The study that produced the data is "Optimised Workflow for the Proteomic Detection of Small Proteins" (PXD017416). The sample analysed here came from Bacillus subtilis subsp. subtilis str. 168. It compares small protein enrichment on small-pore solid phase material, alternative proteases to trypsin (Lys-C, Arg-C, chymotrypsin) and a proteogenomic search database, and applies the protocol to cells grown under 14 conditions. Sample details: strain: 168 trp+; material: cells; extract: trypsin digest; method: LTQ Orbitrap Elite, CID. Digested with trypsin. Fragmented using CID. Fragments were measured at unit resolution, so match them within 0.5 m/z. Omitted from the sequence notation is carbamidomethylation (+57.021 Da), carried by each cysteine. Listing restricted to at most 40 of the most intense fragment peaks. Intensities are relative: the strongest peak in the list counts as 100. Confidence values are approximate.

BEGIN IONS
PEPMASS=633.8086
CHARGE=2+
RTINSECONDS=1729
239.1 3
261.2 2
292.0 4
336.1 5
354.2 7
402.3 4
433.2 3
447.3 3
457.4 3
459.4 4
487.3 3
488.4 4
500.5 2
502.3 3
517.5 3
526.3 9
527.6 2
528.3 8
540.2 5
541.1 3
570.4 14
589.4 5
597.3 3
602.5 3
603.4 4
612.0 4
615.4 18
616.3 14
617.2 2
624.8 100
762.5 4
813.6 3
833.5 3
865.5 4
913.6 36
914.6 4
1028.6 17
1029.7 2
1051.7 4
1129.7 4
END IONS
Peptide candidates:
  HTDPAEVDNIR, probability 0.99
Modified residues: none
Calculated mass: 1265.6000 Da
Precursor error: +2.1 ppm
Bonds covered: 5 of 10
From protein: Blue-light photoreceptor (pfyP, O34627)
Protein positions: 69-79
Measured neutral mass: 1265.603 Da
Order not shown by the fragments: P4-V7, N9-R11
Assignments:
239.1 → b2
336.1 → b3-18
354.2 → b3
402.3 → y3
457.4 → y8(2+)
517.5 → y4
624.8 → parent-18(2+)
865.5 → b8
913.6 → y8
914.6 → y8 iso1
1028.6 → y9
1029.7 → y9 iso1
1129.7 → y10